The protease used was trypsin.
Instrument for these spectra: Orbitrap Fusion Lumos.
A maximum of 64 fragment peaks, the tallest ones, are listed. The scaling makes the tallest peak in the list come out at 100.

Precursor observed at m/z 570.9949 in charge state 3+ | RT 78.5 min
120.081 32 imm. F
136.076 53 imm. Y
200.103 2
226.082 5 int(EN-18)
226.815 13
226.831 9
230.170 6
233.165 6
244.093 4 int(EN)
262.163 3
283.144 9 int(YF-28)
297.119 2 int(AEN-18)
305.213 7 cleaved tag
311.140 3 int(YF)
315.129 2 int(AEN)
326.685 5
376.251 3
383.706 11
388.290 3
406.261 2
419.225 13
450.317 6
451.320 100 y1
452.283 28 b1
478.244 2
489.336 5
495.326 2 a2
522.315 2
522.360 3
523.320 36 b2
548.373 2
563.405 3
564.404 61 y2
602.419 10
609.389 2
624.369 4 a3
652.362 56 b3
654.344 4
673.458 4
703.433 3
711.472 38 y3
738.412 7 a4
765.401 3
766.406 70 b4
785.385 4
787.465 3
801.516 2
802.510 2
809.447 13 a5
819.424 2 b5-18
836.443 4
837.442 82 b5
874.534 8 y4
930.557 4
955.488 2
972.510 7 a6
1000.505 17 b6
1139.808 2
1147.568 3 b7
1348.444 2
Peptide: [TMTpro]-FAENAYFIK[TMTpro]
Confidence in the match: 0.99
Runners-up: nothing close
Mods: a TMTpro tag on the N-terminus and a TMTpro tag on K9; Elemental formula: C70[13C]14H125N13[15N]4O20; Error: -0.5 ppm; Intensity explained: 81%; Observed mass: 1709.963 Da